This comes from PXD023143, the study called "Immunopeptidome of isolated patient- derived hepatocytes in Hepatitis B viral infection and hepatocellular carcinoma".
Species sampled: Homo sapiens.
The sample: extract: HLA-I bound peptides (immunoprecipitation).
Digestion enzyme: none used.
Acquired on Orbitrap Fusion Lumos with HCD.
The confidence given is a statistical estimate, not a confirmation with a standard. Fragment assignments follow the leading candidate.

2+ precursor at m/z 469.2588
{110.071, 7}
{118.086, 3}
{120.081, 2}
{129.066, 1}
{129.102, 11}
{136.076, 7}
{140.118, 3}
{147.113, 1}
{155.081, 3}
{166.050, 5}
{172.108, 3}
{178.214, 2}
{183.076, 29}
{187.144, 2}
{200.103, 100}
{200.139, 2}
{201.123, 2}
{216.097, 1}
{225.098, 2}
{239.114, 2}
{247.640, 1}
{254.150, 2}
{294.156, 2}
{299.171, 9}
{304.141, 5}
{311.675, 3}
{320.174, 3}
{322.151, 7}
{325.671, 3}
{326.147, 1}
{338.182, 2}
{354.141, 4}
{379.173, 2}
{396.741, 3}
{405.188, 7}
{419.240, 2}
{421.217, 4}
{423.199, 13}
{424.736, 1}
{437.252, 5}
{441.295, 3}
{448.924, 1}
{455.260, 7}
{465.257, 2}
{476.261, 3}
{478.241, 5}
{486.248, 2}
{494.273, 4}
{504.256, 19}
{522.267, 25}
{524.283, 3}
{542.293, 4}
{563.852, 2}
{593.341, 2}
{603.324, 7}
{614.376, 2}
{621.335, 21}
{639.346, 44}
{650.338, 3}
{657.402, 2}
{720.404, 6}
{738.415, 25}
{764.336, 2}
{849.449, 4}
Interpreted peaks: {"118.086": "y1", "455.260": "y4", "542.293": "y5", "639.346": "y6", "320.174": "y6^2+", "738.415": "y7", "200.103": "b2", "299.171": "b3", "437.252": "y4-18", "524.283": "y5-18", "621.335": "y6-18", "720.404": "y7-18", "849.449": "y8-17", "424.736": "y8-18^2+", "183.076": "b2-17", "172.108": "a2", "201.123": "int. TV", "225.098": "int. SH", "239.114": "int. HT", "304.141": "int. PSH-18", "322.151": "int. PSH", "326.147": "int. SHT", "338.182": "int. HTV", "421.217": "int. VPSH", "423.199": "int. PSHT", "522.267": "int. PSHTV", "110.071": "immonium H"}
Leading candidate: AQVPSHTVV
Certainty: confident, 99%
Not ruled out: none
Modifications: none
Precursor error: +0.2 ppm
Intensity explained: 72%
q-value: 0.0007
Protein match: Serotransferrin (TF, P02787)
Location: 263-271
Organism: Homo sapiens
Residues whose order the peaks leave open: A1-Q2, H6-V8